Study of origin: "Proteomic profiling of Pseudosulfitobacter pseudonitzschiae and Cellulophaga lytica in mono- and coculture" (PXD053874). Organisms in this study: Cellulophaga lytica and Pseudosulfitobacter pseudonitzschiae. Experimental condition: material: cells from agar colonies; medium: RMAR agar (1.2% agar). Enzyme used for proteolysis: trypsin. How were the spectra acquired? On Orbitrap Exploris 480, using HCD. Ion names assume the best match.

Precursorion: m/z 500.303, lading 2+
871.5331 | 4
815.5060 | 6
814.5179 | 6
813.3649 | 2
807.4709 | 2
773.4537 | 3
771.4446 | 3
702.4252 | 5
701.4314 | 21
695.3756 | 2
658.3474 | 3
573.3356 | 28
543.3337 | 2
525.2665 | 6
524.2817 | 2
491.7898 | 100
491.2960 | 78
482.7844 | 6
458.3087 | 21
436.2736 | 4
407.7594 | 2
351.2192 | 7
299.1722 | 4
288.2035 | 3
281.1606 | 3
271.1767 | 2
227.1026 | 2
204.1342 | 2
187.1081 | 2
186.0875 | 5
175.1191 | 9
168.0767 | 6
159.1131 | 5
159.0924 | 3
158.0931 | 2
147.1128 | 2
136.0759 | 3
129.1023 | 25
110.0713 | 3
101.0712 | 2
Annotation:
- 175.1191: y(1)
- 288.2035: y(2)
- 458.3087: y(4)
- 573.3356: y(5)
- 701.4314: y(6)
- 351.2192: y(6)(2+)
- 814.5179: y(7)
- 407.7594: y(7)(2+)
- 871.5331: y(8)
- 436.2736: y(8)(2+)
- 186.0875: b(2)
- 299.1722: b(3)
- 168.0767: b(2)-H2O
- 281.1606: b(3)-H2O
- 524.2817: b(5)-H2O
- 525.2665: b(5)-NH3
- 695.3756: b(7)-NH3
- 807.4709: b(8)-H2O
- 101.0712: a(1)
- 158.0931: a(2)
- 271.1767: a(3)
- 491.2960: parent-H2O(2+)
- 491.7898: parent-NH3(2+)
Match: QGIKDGLIR, secure
Molecular formula: C43H78N14O13
Calculated mass: 998.5873 Da
Explained intensity: 81%
Backbone bonds with an ion: 7 of 8
Observed mass: 998.591 Da